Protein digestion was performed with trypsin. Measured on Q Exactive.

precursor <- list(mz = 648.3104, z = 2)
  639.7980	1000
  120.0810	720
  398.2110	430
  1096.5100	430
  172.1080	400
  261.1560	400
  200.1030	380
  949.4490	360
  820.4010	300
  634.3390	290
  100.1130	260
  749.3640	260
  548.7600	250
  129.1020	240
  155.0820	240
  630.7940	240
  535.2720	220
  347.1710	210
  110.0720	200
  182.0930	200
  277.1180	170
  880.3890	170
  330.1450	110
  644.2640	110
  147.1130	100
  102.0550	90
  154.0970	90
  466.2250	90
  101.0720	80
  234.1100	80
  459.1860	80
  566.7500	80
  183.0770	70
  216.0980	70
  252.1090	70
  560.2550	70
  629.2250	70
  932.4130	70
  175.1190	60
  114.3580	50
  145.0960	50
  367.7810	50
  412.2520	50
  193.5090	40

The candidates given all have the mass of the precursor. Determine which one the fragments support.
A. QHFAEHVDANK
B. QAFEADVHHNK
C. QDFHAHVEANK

B (QAFEADVHHNK). Compare the matched b and y ions: 2 for A, 12 for B and 2 for C.

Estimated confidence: high, 99%
Peak labels: 101.0720: a1, 102.0550: immonium E, 110.0720: immonium H, 120.0810: immonium F, 129.1020: y1-18, 147.1130: y1, 172.1080: a2, 182.0930: b2-18, 183.0770: b2-17, 200.1030: b2, 252.1090: internal HN, 261.1560: y2, 277.1180: internal FE, 330.1450: b3-17, 347.1710: b3, 398.2110: y3, 459.1860: b4-17, 466.2250: y8-18^2, 535.2720: y4, 548.7600: y9^2, 566.7500: b10-17^2, 634.3390: y5, 639.7980: p-17^2, 644.2640: b6-18, 749.3640: y6, 820.4010: y7, 880.3890: b8-18, 932.4130: y8-17, 949.4490: y8, 1096.5100: y9